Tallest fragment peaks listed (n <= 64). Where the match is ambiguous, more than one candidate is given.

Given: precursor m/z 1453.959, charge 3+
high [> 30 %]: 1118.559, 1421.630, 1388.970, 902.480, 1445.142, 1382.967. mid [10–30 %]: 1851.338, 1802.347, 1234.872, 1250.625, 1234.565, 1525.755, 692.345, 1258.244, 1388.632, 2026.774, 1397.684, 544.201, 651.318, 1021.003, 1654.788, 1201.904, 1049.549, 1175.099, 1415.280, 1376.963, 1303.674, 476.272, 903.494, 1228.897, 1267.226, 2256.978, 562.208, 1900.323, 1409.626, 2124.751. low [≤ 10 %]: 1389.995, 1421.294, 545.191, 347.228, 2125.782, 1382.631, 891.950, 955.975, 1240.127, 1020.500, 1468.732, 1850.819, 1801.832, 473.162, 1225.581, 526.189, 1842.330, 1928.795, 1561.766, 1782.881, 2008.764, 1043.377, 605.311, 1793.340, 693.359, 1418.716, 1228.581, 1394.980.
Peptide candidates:
1) SNSSDAPGEES(ph)S(ph)SETEKEIPVEQKEGAFSNFPISEETVK, 40%
2) SNSSDAPGEES(ph)SS(ph)ETEKEIPVEQKEGAFSNFPISEETVK, 35%
3) SNSSDAPGEESS(ph)S(ph)ETEKEIPVEQKEGAFSNFPISEETVK, 15%
From protein: Nucleolar RNA helicase 2 (Ddx21, Q9JIK5)
Protein's organism: Mus musculus
Neutral mass: 4358.855 Da
Peak identities for the first candidate: {"y20++": 1118.56, "y8": 902.48, "y33-H3PO4++ isotope": 1851.34, "y11": 1250.63, "y14": 1525.76, "y6": 692.35, "b19-H3PO4": 2026.77, "y12": 1397.68, "b6-H2O": 544.20, "y18++ isotope": 1021.00, "y15": 1654.79, "y9": 1049.55, "y21++": 1175.10, "y23++": 1303.67, "y4": 476.27, "y8 isotope": 903.49, "b6": 562.21, "b19": 2124.75, "precursor-H3PO4+++": 1421.29, "b6-NH3": 545.19, "y3": 347.23, "b19 isotope": 2125.78, "y16++": 891.95, "y17++": 955.98, "y18++": 1020.50, "y13": 1468.73, "y33-H3PO4++": 1850.82, "b5-H2O": 473.16, "y16": 1782.88, "b11-H3PO4": 1043.38, "y5": 605.31, "y6 isotope": 693.36, "y25++": 1418.72}

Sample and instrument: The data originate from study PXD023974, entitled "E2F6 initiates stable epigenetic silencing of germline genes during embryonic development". Species sampled: Mus musculus. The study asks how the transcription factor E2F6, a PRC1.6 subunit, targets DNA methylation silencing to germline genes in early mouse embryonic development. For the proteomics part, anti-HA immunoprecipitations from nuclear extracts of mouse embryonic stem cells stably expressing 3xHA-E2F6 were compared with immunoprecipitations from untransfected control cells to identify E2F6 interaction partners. The sample: strain: E14TG2a embryonic stem cells; material: nuclear extract; genotype: 3xHA-E2F6 expressing; treatment: anti-HA immunoprecipitation. The instrument was Q Exactive Plus.